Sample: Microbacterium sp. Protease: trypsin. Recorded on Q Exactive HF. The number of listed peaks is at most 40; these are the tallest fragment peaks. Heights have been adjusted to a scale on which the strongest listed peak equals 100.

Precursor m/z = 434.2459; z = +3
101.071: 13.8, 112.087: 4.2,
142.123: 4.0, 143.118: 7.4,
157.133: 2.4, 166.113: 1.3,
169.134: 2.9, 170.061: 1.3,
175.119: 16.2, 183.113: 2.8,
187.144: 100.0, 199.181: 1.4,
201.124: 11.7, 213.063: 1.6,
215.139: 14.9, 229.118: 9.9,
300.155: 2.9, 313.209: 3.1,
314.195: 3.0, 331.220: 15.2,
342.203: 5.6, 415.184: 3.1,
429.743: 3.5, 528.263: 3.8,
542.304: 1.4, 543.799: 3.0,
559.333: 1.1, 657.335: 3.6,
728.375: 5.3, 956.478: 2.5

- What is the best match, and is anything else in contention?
  TLLDIADLDRR
Est. probability: 0.99

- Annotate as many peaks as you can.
  175.119 is y1 | 331.220 is y2 | 166.113 is y2++ | 559.333 is y4 | 429.743 is y7++ | 543.799 is y9++ | 215.139 is b2 | 313.209 is y2-H2O | 314.195 is y2-NH3 | 542.304 is y4-NH3 | 657.335 is y5-NH3 | 728.375 is y6-NH3 | 956.478 is y8-NH3 | 187.144 is a2 | 201.124 is internal LD-CO | 229.118 is internal LD | 300.155 is internal DIA | 342.203 is internal LLD | 415.184 is internal DIAD | 112.087 is immonium R-NH3

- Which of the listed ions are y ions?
  y1, y2, y4, y7 and y9.

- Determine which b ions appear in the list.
  b2.

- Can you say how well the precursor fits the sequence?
  The calculated value is m/z 434.2455, and the resulting error is +0.9 ppm.

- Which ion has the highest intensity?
  That peak, m/z 187.144, is a2: the first 2 residues (TL), charge 1+, minus CO.